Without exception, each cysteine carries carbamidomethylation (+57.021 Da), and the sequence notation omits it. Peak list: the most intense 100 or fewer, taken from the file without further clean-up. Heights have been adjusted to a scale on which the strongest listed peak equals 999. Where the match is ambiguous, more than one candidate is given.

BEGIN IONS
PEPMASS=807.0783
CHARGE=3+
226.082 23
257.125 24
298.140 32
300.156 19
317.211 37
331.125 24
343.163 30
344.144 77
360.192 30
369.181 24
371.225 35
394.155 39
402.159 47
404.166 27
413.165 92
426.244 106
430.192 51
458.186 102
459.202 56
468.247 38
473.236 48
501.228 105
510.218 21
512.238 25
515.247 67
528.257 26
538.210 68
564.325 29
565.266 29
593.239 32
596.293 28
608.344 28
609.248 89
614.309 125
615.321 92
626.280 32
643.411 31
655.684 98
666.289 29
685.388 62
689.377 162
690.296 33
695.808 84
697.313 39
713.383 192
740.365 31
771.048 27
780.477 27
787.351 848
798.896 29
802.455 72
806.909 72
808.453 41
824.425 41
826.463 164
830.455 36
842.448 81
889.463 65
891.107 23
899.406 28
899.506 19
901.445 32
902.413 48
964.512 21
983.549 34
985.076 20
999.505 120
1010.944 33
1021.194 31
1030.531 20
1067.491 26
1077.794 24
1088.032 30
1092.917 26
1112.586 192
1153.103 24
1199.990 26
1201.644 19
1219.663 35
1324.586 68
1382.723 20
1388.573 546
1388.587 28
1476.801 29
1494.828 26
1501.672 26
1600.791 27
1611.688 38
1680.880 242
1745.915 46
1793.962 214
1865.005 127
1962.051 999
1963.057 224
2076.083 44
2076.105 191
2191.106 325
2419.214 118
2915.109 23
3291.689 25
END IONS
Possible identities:
1. NIDN(+0.98)PALADIYTEHAHQVVVAK: 0.60
2. N(+0.98)IDNPALADIYTEHAHQVVVAK: 0.10
3. something unlisted: 0.30
The site of the modification is ambiguous.
Precursor neutral mass: 2418.213 Da
Interpreted peaks for the first candidate:
- internal LAD, 300.156
- b3, 343.163
- internal IDN(+0.98), 344.144
- a4, 430.192
- b4, 458.186
- internal PALAD, 468.247
- b5-NH3, 538.210
- b6-NH3, 609.248
- b6, 626.280
- y6, 643.411
- y7, 780.477
- y19-NH3 2+, 1030.531
- y20-NH3 2+, 1088.032
- y21 2+, 1153.103
- y11-NH3, 1201.644
- y13-H2O, 1476.801
- y13, 1494.828
- y15, 1680.880
- y16, 1793.962
- y17, 1865.005
- y18, 1962.051
- y18 isotope, 1963.057

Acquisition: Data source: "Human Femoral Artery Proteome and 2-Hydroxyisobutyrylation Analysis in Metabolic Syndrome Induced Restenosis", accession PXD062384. Sample organism: Homo sapiens. Digest: trypsin. Instrument of acquisition: timsTOF Pro. Multiply charged fragments may be listed at their singly charged m/z, since the data were charge-deconvoluted.